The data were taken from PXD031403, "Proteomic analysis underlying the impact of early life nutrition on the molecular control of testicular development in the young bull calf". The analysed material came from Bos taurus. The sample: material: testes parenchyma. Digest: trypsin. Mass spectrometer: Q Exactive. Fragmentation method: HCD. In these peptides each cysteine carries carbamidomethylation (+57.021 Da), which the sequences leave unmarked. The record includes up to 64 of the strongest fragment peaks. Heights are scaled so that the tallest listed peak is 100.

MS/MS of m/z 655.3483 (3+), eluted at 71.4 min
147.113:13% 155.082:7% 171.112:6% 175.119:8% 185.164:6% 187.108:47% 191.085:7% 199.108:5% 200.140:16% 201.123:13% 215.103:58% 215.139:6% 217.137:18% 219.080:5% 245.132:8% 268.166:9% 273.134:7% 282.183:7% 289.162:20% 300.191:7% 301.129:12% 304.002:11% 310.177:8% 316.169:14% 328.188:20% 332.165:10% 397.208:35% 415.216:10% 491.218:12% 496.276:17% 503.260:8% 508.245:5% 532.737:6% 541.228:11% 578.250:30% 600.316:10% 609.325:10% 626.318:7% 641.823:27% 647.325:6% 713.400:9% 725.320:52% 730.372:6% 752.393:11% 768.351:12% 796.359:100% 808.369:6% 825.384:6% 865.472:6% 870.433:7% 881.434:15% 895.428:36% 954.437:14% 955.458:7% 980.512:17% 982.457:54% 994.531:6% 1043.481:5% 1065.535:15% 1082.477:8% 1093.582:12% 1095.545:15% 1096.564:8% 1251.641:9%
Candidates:
1. HYSVILPTVSHSSFVYK (prob. 90%)
Monoisotopic mass: 1963.0203 Da; Error: +1.4 ppm; From protein: Arf-GAP with Rho-GAP domain, ANK repeat and PH domain-containing protein 1 (ARAP1, A0AAA9SWJ0); Protein's organism: Bos taurus; Precursor neutral mass: 1963.023 Da; Residues whose order the peaks leave open: H1-Y2, S3-I5, P7-H11, S12-V15
Assigned peaks:
147.11	y1
273.13	a2
301.13	b2
310.18	y2
600.32	b5
626.32	y11^2+
713.40	b6
730.37	y6
1251.64	y11
Likely co-fragmented peptide: DVLSVAFSSDNR (2+, m/z 655.32): y1 175.12, b2 215.10, y2 289.16, b3 328.19, b4 415.22, y4 491.22, y5 578.25, y6 725.32, y7 796.36, y8 895.43, y9 982.46, y10 1095.55